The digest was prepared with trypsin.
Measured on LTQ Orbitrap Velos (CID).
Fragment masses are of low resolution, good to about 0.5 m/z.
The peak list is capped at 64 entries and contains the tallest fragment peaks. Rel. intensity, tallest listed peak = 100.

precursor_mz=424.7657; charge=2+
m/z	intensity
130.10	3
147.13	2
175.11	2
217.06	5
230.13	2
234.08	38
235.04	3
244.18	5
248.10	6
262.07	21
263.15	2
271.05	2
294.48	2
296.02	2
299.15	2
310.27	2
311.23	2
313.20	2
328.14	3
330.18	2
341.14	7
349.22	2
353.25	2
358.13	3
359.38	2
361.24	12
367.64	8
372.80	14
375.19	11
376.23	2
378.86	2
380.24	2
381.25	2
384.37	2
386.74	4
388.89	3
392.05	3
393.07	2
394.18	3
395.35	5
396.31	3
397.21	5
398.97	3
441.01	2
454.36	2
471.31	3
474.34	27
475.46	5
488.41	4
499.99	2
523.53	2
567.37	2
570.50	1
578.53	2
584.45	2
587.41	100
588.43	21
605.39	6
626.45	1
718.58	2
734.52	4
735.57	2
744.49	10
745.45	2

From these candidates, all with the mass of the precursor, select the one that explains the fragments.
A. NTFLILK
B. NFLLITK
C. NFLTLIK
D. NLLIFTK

B fits best.

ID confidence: 0.99
Labelled peaks: y(5) 587.41 | a(2) 234.08 | y(4) 474.34 | b(2) 262.07 | y(5) iso1 588.43 | y(3) 361.24 | b(3) 375.19 | y(6)^2 367.64 | y(2) 248.10 | y(4) iso1 475.46 | b(2)-H2O 244.18 | b(4) 488.41 | y(6) 734.52 | y(1)-NH3 130.10 | b(4)-NH3 471.31 | b(3)-NH3 358.13 | b(3) iso1 376.23 | y(1) 147.13 | y(6) iso1 735.57